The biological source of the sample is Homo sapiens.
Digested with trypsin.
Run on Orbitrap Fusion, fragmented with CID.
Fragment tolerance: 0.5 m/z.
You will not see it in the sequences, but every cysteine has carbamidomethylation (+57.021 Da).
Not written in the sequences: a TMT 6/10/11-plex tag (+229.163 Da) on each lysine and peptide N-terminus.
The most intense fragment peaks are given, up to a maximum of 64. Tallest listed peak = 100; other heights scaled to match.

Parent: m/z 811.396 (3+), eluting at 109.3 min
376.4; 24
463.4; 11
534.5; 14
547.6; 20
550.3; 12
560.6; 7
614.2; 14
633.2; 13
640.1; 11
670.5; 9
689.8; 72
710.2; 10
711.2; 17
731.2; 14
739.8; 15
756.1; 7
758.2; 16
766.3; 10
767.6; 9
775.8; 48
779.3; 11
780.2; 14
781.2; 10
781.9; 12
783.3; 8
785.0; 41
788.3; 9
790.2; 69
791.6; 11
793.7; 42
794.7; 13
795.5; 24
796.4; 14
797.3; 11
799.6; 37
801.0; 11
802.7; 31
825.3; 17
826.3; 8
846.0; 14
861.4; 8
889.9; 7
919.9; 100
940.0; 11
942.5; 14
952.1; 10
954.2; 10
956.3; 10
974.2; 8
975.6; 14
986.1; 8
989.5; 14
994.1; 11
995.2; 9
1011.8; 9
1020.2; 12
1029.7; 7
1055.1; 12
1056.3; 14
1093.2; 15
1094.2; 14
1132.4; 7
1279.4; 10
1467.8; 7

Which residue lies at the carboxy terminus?
Lysine [K].

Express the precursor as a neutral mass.
Neutral mass = 3 × (m/z − 1.00728) = 2431.166 Da.

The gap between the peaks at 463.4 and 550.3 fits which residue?
Between the peaks lies a gap of 86.9, matching serine (S), for which the residue mass is 87.0.

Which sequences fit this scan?
SCFSPWVGQVTEDCSSK - high, 99%

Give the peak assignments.
376.4 = y_1, 463.4 = y_2, 550.3 = y_3, 640.1 = b_9++, 670.5 = y_10++, 689.8 = b_10++, 710.2 = y_4, 711.2 = b_4, 739.8 = b_11++, 790.2 = b_5-H2O, 795.5 = b_12-H2O++, 825.3 = y_5, 826.3 = y_5 isotope, 861.4 = y_13++, 954.2 = y_6, 1132.4 = b_8-H2O